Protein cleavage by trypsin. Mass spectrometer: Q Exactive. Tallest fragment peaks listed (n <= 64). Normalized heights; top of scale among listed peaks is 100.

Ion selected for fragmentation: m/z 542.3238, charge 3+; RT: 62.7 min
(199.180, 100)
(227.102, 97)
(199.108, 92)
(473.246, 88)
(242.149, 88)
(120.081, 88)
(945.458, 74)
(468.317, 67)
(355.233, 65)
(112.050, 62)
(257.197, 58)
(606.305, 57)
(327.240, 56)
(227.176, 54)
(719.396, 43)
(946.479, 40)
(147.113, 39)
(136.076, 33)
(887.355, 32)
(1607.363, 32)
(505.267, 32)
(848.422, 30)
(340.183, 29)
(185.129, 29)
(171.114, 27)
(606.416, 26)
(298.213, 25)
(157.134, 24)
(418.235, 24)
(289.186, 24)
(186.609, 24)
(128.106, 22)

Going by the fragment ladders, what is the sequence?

The precursor's neutral mass is 1623.950 Da, given m/z 542.3238 and charge 3+.

y series, read from the C-terminus, starting from water plus a proton (19.018):
y1 147.113: +128.095 = K
y3 289.186: +142.073 = tentatively A + A
y4 418.235: +129.049 = E
y5 505.267: +87.032 = S
y6 606.305: +101.038 = T
y7 719.396: +113.091 = L/I
y8 848.422: +129.026 = E
Final y -> MH+: 776.53 = a gap (residues unknown)

b ladder as read from the N-terminus, with a proton (1.007) as the base:
b2 227.176: +226.169 = tentatively L/I + L/I
b3 298.213: +71.037 = A
b5 468.317: +170.104 = a gap consistent with A + V, or G + L/I

From b 468.317, y 848.422 and the neutral mass: 309.23 = a gap (residues unknown)

The steps fix [226.169 Da]A[170.104 Da][309.23 Da]ELTSE[142.073 Da]K, where a mass stands for residues that they leave open. Any L could be I.

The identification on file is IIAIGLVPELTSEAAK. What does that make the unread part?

226.169: II, 226.168 by calculation
170.104: IG, 170.106 by calculation
309.23: LVP, 309.205 by calculation
142.073: AA, 142.074 by calculation
Whole peptide: calculated 1623.945 Da, measured 1623.950.

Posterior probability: 98%
Annotation: 147.113 y1, 289.186 y3, 418.235 y4, 505.267 y5, 606.305 y6, 719.396 y7, 848.422 y8, 473.246 y9(2+), 227.176 b2, 298.213 b3, 468.317 b5, 199.180 a2, 242.149 internal-AIG, 355.233 internal-IAIG